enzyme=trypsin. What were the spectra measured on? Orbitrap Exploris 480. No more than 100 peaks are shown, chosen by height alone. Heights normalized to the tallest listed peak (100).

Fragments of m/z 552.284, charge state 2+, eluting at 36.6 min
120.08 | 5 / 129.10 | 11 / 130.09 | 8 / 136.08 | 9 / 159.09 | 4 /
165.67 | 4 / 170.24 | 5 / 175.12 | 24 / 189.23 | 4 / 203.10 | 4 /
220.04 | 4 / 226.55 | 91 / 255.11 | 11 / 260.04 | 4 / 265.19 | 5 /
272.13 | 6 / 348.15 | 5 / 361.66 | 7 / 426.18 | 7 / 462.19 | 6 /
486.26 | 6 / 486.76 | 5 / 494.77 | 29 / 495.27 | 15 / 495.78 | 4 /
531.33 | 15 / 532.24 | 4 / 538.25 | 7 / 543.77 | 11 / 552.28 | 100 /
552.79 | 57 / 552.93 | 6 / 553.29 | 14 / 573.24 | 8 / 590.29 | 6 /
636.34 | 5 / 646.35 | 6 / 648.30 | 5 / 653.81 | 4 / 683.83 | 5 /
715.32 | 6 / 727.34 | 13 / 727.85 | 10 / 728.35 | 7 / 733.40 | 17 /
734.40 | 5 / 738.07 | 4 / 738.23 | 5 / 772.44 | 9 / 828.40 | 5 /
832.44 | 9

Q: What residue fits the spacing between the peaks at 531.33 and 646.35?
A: Peak-to-peak difference 115.02; matches aspartate (D), residue mass 115.03.

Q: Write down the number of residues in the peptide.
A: Residue count: 9.

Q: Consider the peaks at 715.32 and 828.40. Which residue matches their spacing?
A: Peak-to-peak difference 113.08; matches leucine or isoleucine (L/I), residue mass 113.08.

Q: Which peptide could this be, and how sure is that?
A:
- DRWDAALTR (confidence 99%)

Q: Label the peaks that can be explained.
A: 552.28 [precursor(2+)], 552.79 [precursor(2+) 13C], 494.77 [y8(2+)], 175.12 [y1], 531.33 [y5], 495.27 [y8(2+) 13C], 553.29 [precursor(2+) 13C2], 543.77 [precursor-NH3(2+)], 255.11 [b2-NH3], 832.44 [y7], 573.24 [b4], 272.13 [b2], 646.35 [y6], 486.26 [y8-NH3(2+)], 715.32 [b6], 828.40 [b7], 486.76 [y8-NH3(2+) 13C], 159.09 [Imm-W], 495.78 [y8(2+) 13C2]